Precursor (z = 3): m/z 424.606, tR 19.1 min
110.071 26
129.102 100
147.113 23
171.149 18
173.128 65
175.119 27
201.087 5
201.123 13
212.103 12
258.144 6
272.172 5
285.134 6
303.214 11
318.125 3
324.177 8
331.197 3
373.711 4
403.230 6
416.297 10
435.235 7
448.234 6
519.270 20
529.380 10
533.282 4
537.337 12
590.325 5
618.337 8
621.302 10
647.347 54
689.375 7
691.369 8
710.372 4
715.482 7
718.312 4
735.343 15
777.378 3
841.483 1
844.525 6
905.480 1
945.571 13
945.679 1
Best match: VVKTESVLIKR [0.99]
PTMs: none
Chemical formula: C57H106N16O16
Theoretical neutral mass: 1270.7973 Da
Intensity explained: 20%
Bonds covered: 8 of 10
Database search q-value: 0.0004
Protein match: Symplekin (SYMPK, Q92797)
Residues: 481-491
Protein's organism: Homo sapiens
Observed mass: 1270.796 Da
Assigned peaks: 171.149: a2, 175.119: y1, 303.214: y2, 416.297: y3, 529.380: y4, 537.337: y9^2+, 715.482: y6, 844.525: y7, 945.571: y8

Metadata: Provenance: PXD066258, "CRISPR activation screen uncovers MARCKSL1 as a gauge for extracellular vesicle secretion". Sample: Homo sapiens. Proteins were proteolysed with trypsin. Fragmentation by HCD.